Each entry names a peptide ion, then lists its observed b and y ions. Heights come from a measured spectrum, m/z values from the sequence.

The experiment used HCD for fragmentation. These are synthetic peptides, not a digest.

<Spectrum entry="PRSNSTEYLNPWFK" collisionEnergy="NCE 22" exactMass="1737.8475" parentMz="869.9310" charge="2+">
<mz_values>147.113 254.161 294.181 577.313 581.778 630.304 691.356 723.344 772.358 796.878 804.440 935.422 967.504 1048.506 1162.549 1445.681</mz_values>
<intensity_values>6 9 48 90 10 20 20 33 24 91 8 8 16 26 100 31</intensity_values>
<label>"y1" "b2" "y2" "y4" "b10++" "b11++" "y5" "b12++" "b7" "b13++" "y6" "b8" "y7" "b9" "b10" "b12"</label>
</Spectrum>

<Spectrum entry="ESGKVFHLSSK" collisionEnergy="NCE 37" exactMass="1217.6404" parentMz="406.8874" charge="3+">
<mz_values>147.113 217.082 217.634 234.145 286.164 321.177 359.698 393.201 409.232 434.261 449.743 473.279 493.259 501.267 501.790 536.775 545.306 571.320 648.335 718.388 785.394 817.457</mz_values>
<intensity_values>62 3 1 77 22 100 11 1 6 63 1 3 1 3 3 1 1 29 1 21 1 12</intensity_values>
<label>"y1" "b2" "y4++" "y2" "y5++" "y3" "y6++" "b7++" "y7++" "y4" "b8++" "y8++" "b9++" "b5" "y9++" "b10++" "y10++" "y5" "b6" "y6" "b7" "y7"</label>
</Spectrum>

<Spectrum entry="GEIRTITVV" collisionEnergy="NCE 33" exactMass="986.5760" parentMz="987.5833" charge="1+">
<mz_values>456.257 557.304 771.436 801.519 870.504</mz_values>
<intensity_values>26 4 6 100 15</intensity_values>
<label>"b4" "b5" "b7" "y7" "b8"</label>
</Spectrum>

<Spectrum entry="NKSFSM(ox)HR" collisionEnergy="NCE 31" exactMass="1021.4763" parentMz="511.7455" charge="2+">
<mz_values>175.119 243.145 312.178 330.177 347.160 390.677 454.724 459.213 477.246 546.245 693.314 780.346 848.372 908.441</mz_values>
<intensity_values>15 23 9 11 1 3 17 3 2 15 37 100 2 1</intensity_values>
<label>"y1" "b2" "y2" "b3" "y5++" "y6++" "y7++" "y3" "b4" "y4" "y5" "y6" "b7" "y7"</label>
</Spectrum>

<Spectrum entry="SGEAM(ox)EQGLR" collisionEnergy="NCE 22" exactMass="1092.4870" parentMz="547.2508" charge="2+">
<mz_values>145.061 175.119 274.103 288.203 345.140 345.224 375.184 410.703 473.283 475.224 492.176 503.735 602.326 621.218 749.361 820.398 919.383</mz_values>
<intensity_values>25 49 72 10 44 75 10 31 42 46 34 24 77 18 92 100 14</intensity_values>
<label>"b2" "y1" "b3" "y2" "b4" "y3" "y6++" "y7++" "y4" "y8++" "b5" "y9++" "y5" "b6" "y6" "y7" "b9"</label>
</Spectrum>

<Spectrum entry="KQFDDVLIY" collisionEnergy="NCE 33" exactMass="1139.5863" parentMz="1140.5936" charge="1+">
<mz_values>257.161 295.165 404.229 519.256 634.283 733.352 846.436 959.520</mz_values>
<intensity_values>17 2 19 39 59 74 100 53</intensity_values>
<label>"b2" "y2" "b3" "b4" "b5" "b6" "b7" "b8"</label>
</Spectrum>

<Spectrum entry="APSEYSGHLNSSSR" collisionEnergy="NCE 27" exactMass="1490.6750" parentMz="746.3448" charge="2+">
<mz_values>169.097 175.119 385.172 548.235 550.258 554.263 662.300 663.342 710.826 800.401 857.422 944.454 1107.518 1323.592</mz_values>
<intensity_values>6 7 13 7 22 9 41 9 100 20 36 50 31 24</intensity_values>
<label>"b2" "y1" "b4" "b5" "y5" "y10++" "y12++" "y6" "y13++" "y7" "y8" "y9" "y10" "y12"</label>
</Spectrum>

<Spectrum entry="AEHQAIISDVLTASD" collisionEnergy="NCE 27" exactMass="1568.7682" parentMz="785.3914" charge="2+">
<mz_values>134.045 221.077 292.114 483.238 532.772 639.838 650.326 763.410 965.469 1064.537 1177.621</mz_values>
<intensity_values>27 72 25 29 33 37 42 100 56 80 35</intensity_values>
<label>"y1" "y2" "y3" "b9++" "b10++" "b12++" "b6" "b7" "b9" "b10" "b11"</label>
</Spectrum>

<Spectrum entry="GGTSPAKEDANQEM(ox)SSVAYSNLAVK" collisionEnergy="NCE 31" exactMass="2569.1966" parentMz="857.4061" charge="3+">
<mz_values>115.050 147.113 159.113 216.098 246.181 303.130 317.218 430.302 471.220 514.736 544.345 578.765 599.315 631.377 643.286 716.804 728.357 760.320 794.441 843.384 853.370 865.478 914.421 964.546 1028.464 1051.578 1134.544 1138.610 1156.523 1414.688</mz_values>
<intensity_values>3 18 3 15 14 11 22 9 6 8 10 11 5 35 14 7 9 3 47 9 3 100 20 32 18 21 4 33 12 3</intensity_values>
<label>"b2" "y1" "y3++" "b3" "y2" "b4" "y3" "y4" "b6" "b11++" "y5" "b12++" "b7" "y6" "b13++" "b14++" "b8" "b15++" "y7" "b9" "b17++" "y8" "b10" "y9" "b11" "y10" "y21++" "y11" "b12" "y13"</label>
</Spectrum>

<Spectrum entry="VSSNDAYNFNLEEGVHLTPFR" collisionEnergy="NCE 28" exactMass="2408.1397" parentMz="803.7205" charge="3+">
<mz_values>175.119 187.108 274.140 419.240 520.288 633.372 649.349 706.370 770.431 779.904 836.926 918.457 926.521 953.976 1011.489 1055.563 1068.511 1112.027 1184.606</mz_values>
<intensity_values>23 67 15 43 47 19 23 48 38 56 90 100 36 64 27 17 13 49 25</intensity_values>
<label>"y1" "b2" "b3" "y3" "y4" "y5" "y11++" "y12++" "y6" "y13++" "y14++" "y15++" "y8" "y16++" "y17++" "y9" "y18++" "y19++" "y10"</label>
</Spectrum>

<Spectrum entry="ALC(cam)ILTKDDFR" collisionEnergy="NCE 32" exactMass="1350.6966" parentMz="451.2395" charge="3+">
<mz_values>175.119 185.128 322.187 340.672 345.159 391.196 437.214 447.738 458.252 504.280 552.241 584.295 640.837 680.336 781.384 894.468 1007.552 1167.583</mz_values>
<intensity_values>20 18 100 10 10 17 21 30 3 16 35 54 9 34 79 83 8 1</intensity_values>
<label>"y1" "b2" "y2" "y5++" "b3" "y6++" "y3" "y7++" "b8++" "y8++" "y4" "y9++" "y10++" "y5" "y6" "y7" "y8" "y9"</label>
</Spectrum>

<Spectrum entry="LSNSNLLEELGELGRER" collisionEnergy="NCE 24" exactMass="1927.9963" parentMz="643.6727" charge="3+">
<mz_values>175.119 201.123 315.166 315.688 380.209 402.198 408.720 465.262 516.241 529.783 594.304 629.325 650.846 707.388 764.410 807.926 813.428 864.947 871.452 908.463</mz_values>
<intensity_values>1 31 3 1 1 4 1 2 3 3 14 3 37 18 23 33 2 100 1 69</intensity_values>
<label>"y1" "b2" "b3" "y5++" "y6++" "b4" "y7++" "y8++" "b5" "y9++" "y10++" "b6" "y11++" "y12++" "y13++" "y14++" "b15++" "y15++" "b8" "y16++"</label>
</Spectrum>